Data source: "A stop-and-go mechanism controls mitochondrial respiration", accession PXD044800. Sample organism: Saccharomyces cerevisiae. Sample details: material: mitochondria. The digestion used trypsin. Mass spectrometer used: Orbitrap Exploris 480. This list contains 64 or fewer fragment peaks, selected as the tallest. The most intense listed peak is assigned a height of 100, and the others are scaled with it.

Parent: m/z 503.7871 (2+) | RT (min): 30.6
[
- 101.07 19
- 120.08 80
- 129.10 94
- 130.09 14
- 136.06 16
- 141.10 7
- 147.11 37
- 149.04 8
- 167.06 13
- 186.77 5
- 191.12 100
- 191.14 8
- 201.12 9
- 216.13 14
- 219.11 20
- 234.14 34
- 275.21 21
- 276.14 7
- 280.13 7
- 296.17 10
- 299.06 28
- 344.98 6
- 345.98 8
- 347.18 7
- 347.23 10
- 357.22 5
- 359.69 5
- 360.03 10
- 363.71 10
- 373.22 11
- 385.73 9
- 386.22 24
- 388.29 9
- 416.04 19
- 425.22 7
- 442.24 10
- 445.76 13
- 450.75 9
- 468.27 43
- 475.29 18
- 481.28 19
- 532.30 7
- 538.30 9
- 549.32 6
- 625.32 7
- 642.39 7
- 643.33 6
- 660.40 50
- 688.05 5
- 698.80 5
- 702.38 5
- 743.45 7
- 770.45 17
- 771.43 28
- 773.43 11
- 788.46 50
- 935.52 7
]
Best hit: AFQK[+57.0215]QLSK, 0.90
Mods: carbamidomethylation on K4
Chemical formula: C45H75N13O13
Theoretical neutral mass: 1005.5607 Da
Intensity explained: 68%
Bond coverage: 7 of 7
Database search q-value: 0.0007
Source protein: Prohibitin-2 (PHB2, P50085)
Taxon: Saccharomyces cerevisiae
Order not fixed by the main ion series: none
Assignments: a2 at 191.12, y1-H2O at 129.10, F immonium at 120.08, y6 at 788.46, y5 at 660.40, y7 2+ at 468.27, y1 at 147.11, y2 at 234.14, y6-NH3 at 771.43, y6-NH3 2+ at 386.22, b2 at 219.11, Q immonium at 101.07, y4 at 475.29, y6-H2O at 770.45, y2-H2O at 216.13, y1-NH3 at 130.09, b6 at 773.43, y3 at 347.23, internal QK[+57.0215]Q at 442.24, y6-H2O 2+ at 385.73, internal LS at 201.12, internal FQ at 276.14, y5-H2O at 642.39